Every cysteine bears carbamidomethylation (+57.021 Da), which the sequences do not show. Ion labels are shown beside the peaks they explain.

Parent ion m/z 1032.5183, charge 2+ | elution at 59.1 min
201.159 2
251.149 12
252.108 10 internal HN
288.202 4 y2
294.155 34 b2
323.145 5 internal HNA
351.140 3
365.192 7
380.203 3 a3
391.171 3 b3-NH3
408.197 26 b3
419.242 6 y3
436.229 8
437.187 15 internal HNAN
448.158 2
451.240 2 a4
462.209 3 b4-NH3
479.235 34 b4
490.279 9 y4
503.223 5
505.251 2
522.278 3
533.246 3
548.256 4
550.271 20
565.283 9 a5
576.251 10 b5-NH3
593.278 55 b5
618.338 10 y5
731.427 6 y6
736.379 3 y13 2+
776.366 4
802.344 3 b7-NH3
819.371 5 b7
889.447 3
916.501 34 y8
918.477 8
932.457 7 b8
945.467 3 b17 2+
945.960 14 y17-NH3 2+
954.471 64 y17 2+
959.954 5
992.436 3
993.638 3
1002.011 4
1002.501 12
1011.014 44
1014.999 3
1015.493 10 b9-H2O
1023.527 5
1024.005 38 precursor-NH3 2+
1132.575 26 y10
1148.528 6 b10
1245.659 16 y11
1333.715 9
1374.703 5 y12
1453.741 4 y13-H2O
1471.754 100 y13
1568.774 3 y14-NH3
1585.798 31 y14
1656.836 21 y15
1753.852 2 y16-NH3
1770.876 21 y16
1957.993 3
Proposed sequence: [Carbamyl]-IHNANPELTDGQIQAMLR
Est. probability: 99%
Modifications: carbamylation on the N-terminus
Calculated mass: 2063.0218 Da
Error: +0.1 ppm
Stretches of unproven order: T9-D10, G11-Q12

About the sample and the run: Organism(s): Homo sapiens. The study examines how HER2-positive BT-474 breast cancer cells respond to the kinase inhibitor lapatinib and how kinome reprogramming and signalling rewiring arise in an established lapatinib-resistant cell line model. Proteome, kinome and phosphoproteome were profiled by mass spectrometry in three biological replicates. Sample conditions: strain: BT-474; material: cultured breast cancer cells; extract: full proteome, hydrophilic strong anion exchange fractionation; fraction: 8. For digestion, trypsin was used. Precursor fragmentation: HCD.